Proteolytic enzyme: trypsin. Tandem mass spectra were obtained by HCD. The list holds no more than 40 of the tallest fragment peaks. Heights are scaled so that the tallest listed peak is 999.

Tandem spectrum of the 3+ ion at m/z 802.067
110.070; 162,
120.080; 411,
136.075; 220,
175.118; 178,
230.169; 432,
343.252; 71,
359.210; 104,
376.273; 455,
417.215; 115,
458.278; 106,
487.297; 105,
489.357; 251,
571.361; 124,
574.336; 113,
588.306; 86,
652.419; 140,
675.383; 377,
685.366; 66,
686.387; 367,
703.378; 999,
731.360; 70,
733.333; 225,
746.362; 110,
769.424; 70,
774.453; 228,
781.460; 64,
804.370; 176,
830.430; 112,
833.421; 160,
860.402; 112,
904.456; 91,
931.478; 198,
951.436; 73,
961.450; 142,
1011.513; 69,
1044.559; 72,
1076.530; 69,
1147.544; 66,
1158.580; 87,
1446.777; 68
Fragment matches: y1 376.273, y2 489.357, y3 652.419, y4 781.460, y6 1011.513, y7 1158.580, b1 359.210, b2 458.278, b3 571.361, b4 686.387, b5 833.421, b6 904.456, b8 1147.544, b5-64 769.424, Imm-F 120.080, Imm-Y 136.075, intact tag 230.169
Interpretation: [TMT6plex]-EVLDM[Oxidation]AENVFDDEYLK[TMT6plex]
Estimated confidence: 99%
Backbone bonds with an ion: 13 of 15 | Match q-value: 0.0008 | Measured neutral mass: 2403.179 Da | Termini: one end was not made by the enzyme | Order taken from the database: E7-N8